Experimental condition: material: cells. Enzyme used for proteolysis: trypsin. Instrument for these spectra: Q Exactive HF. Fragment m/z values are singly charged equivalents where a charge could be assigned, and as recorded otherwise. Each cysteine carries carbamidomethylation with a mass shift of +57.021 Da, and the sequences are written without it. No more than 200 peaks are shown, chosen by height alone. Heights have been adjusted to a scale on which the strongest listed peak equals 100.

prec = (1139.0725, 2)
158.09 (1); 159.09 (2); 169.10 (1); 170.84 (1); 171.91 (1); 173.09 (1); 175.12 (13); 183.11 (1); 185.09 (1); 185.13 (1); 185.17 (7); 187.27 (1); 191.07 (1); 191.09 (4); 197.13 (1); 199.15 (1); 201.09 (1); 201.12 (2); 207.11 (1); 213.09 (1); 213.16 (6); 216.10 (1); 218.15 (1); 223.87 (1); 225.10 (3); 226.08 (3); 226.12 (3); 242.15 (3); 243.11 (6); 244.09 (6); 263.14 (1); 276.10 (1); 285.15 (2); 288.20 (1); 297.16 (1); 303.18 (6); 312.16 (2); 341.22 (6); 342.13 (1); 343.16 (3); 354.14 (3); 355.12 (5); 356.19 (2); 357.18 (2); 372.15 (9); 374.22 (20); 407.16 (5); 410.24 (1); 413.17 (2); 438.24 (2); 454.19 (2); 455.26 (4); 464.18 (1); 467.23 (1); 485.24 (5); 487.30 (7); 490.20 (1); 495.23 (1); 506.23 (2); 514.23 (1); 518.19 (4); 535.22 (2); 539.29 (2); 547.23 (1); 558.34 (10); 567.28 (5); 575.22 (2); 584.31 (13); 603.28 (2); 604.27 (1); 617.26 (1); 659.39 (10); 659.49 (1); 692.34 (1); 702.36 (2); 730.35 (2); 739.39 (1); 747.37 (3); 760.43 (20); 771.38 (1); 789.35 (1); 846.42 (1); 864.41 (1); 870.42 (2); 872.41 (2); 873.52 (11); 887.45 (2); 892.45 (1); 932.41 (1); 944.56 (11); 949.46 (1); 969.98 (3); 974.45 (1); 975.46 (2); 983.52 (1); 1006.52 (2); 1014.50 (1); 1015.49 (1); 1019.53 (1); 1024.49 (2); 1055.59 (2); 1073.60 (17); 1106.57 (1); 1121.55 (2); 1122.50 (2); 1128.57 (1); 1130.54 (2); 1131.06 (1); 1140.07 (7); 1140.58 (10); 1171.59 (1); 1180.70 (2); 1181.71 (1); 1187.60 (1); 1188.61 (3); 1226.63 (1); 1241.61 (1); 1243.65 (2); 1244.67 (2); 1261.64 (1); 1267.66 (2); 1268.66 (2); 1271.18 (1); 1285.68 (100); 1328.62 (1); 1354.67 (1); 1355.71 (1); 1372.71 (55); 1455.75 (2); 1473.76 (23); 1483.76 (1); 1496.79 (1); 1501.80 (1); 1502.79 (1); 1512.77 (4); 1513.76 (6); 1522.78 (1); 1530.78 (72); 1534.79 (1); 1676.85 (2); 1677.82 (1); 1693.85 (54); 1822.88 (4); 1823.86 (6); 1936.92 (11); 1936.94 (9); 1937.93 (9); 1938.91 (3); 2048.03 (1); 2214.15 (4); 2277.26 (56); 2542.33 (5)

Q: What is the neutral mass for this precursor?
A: The calculation (m/z − 1.00728) × 2 returns 2276.130 Da.

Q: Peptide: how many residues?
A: 21 residues.

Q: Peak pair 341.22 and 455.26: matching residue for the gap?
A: Gap 114.04: asparagine (N), residue mass 114.04.

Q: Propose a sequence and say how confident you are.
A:
#1 VLQNEYGTSPDEALTTAIAQR (0.99)

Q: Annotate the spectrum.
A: 175.12 y1 | 303.18 y2 | 374.22 y3 | 487.30 y4 | 558.34 y5 | 659.39 y6 | 760.43 y7 | 873.52 y8 | 944.56 y9 | 1073.60 y10 | 1285.68 y12 | 1372.71 y13 | 1473.76 y14 | 1530.78 y15 | 1693.85 y16 | 1822.88 y17 | 1936.92 y18 | 213.16 b2 | 341.22 b3 | 455.26 b4 | 584.31 b5 | 747.37 b6 | 158.09 y1-NH3 | 1055.59 y10-H2O | 1171.59 y11-NH3 | 1267.66 y12-H2O | 1455.75 y14-H2O | 1512.77 y15-H2O | 1513.76 y15-NH3 | 1024.49 y19-NH3++ | 438.24 b4-NH3 | 567.28 b5-NH3 | 730.35 b6-NH3 | 185.17 a2 | 173.09 internal TA | 185.09 internal SP | 185.13 internal AL | 201.09 internal EA | 213.09 internal PD | 216.10 internal NE-CO | 226.08 internal NE-H2O | 242.15 internal LQ | 243.11 internal QN | 244.09 internal NE | 342.13 internal PDE | 343.16 internal GTSP | 354.14 internal QNE-H2O | 356.19 internal LQN | 372.15 internal QNE | 407.16 internal NEY | 413.17 internal PDEA | 485.24 internal LQNE | 535.22 internal QNEY | 1937.93 y18 iso1 | 1938.91 y18 iso2

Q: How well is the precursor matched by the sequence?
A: Since the calculated m/z is 1139.0715, the error works out to +0.9 ppm.

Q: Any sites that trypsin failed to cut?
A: No.

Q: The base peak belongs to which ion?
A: The ion y12 accounts for m/z 1285.68: the last 12 residues (PDEALTTAIAQR), charge 1+.

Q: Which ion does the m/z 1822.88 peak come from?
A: Peak at m/z 1822.88, assigned y17: the last 17 residues (EYGTSPDEALTTAIAQR), charge 1+.